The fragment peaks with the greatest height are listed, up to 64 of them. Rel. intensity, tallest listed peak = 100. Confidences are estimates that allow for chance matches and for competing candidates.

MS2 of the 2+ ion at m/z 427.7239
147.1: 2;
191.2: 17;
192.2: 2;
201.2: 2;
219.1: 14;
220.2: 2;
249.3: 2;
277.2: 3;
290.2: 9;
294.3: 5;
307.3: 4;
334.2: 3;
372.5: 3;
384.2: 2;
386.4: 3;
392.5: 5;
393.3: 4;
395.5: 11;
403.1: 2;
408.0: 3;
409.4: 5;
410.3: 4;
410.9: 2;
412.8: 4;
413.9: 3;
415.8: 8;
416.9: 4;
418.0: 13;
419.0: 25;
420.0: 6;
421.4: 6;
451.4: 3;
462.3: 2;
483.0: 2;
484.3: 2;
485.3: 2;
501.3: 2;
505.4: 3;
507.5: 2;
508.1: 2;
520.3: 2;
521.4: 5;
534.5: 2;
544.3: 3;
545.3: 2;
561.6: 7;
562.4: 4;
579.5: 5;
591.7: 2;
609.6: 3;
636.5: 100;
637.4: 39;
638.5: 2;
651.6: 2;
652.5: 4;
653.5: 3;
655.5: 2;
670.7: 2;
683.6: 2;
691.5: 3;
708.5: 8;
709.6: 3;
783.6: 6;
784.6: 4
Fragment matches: y2 +FK at 294.3, y4 +QV at 521.4, y5 +D at 636.5, y6 +F at 783.6, b2 +AF at 219.1, b3 +D at 334.2, b5 +QV at 561.6, b6 +F at 708.5, y2-17 at 277.2, b2-18 at 201.2, b6-17 at 691.5, a2 at 191.2, parent-18(2+) at 419.0, y5 M+1 at 637.4, b6 M+1 at 709.6, y6 M+1 at 784.6
Suggested sequence: AFDQVFK (99%)
Mods: none; Molecular formula: C41H59N9O11; Error: -0.2 ppm; Share of listed intensity explained: 60%; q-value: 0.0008; Taxon: Selaginella moellendorffii; Stretches of unproven order: Q4-V5

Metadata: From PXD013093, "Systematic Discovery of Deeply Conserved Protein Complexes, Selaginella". Sample source (organism): Selaginella moellendorffii. Sample conditions: run type: fraction series; material: green tissue; extract: native protein extract, size exclusion chromatography; fraction: SEC fraction 04. Proteolysis: trypsin. The instrument used was Orbitrap Fusion Lumos. Fragment masses are of low resolution, good to about 0.5 m/z.